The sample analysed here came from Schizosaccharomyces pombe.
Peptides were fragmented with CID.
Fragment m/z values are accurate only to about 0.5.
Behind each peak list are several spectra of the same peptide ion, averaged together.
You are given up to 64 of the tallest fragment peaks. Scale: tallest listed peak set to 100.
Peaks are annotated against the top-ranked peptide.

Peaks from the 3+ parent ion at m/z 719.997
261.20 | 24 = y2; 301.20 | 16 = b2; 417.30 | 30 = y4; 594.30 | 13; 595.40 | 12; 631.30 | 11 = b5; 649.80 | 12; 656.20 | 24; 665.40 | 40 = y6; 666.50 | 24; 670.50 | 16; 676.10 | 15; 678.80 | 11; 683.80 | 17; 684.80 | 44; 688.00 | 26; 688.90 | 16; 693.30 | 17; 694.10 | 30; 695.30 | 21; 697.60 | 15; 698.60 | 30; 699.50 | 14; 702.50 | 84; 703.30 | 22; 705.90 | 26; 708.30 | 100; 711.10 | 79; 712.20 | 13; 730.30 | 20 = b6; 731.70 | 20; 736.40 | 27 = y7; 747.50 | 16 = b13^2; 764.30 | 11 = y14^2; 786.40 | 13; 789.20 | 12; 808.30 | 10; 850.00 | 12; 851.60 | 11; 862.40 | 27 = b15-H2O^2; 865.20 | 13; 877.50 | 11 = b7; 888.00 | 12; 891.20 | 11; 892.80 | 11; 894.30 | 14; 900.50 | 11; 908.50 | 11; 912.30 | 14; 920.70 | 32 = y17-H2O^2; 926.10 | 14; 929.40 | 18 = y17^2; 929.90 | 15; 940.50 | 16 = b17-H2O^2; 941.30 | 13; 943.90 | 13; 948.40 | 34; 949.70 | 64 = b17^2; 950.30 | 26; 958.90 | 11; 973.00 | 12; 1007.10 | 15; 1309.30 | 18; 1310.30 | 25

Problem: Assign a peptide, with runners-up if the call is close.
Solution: NWQTTVFDDSDLATM(+15.99)GVNK
Probability: 99%

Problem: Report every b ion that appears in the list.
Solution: b2, b5, b6, b7, b13 and b17.